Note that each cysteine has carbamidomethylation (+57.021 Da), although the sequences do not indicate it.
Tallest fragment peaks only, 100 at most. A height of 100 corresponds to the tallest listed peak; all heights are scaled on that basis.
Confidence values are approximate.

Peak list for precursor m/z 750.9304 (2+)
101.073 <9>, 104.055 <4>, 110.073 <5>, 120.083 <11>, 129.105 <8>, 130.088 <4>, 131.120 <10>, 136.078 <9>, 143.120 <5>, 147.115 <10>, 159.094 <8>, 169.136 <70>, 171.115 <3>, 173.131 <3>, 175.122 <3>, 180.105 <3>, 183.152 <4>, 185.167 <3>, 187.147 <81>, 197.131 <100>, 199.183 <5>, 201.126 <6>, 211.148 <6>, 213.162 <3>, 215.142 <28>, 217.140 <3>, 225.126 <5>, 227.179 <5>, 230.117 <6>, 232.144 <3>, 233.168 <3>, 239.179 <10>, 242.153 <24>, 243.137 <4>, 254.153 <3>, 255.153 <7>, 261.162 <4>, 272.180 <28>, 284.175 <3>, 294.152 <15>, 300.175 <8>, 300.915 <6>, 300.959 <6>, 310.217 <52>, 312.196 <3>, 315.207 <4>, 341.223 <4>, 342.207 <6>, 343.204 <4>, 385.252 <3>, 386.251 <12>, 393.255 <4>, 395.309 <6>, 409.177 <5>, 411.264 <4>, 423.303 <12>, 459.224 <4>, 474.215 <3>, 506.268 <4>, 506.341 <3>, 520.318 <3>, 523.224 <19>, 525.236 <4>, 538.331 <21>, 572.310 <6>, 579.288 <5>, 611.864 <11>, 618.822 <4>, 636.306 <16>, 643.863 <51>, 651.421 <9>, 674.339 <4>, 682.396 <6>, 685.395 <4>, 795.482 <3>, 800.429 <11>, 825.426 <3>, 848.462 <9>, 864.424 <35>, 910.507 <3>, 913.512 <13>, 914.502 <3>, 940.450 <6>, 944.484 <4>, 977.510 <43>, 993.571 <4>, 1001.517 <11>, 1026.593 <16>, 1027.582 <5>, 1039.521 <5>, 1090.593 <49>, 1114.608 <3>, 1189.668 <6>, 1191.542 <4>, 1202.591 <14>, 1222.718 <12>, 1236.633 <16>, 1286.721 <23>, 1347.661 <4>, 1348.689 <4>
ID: TIPVILDIINDM[Oxidation]K, probability 0.99
Modifications: oxidation on M12
Error: +12.9 ppm
Matched intensity: 62%
Bonds covered: 10 of 12
Protein match: 6-phospho-beta-glucosidase (RAK27_10785, A0AAW9JV47)
Position in protein: 126-138
Species: Carnobacterium maltaromaticum
Observed mass: 1499.846 Da
Order taken from the database: T1-I2, D7-I8
Assignments: 104.055 M immonium | 129.105 y1-H2O+ | 130.088 y1-NH3+ | 147.115 y1+ | 183.152 IP-CO internal | 185.167 VI-CO internal | 187.147 a2+ | 197.131 b2-H2O+ | 199.183 IL-CO internal | 211.148 IP internal | 213.162 VI internal | 215.142 b2+ | 227.179 IL internal | 294.152 y2+ | 310.217 IPV internal | 312.196 b3+ | 341.223 IIN internal | 342.207 ILD internal | 393.255 b4-H2O+ | 409.177 y3+ | 411.264 b4+ | 423.303 IPVI internal | 459.224 y4-CH4SO+ | 506.341 b5-H2O+ | 523.224 y4+ | 538.331 PVILD internal | 572.310 y5-CH4SO+ | 611.864 y11-CH4SO++ | 636.306 y5+ | 643.863 y11++ | 685.395 y6-CH4SO+ | 800.429 y7-CH4SO+ | 864.424 y7+ | 913.512 y8-CH4SO+ | 977.510 y8+ | 1026.593 y9-CH4SO+ | 1090.593 y9+ | 1189.668 y10+ | 1222.718 y11-CH4SO+ | 1286.721 y11+

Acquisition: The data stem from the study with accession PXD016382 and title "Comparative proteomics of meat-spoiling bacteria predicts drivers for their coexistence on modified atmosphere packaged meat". The sample: material: bacterial cells; medium: meat simulation medium; time: exponential growth phase. The proteins underwent trypsin digestion. The fragmentation method was HCD, and the measurements were made on Q Exactive HF-X.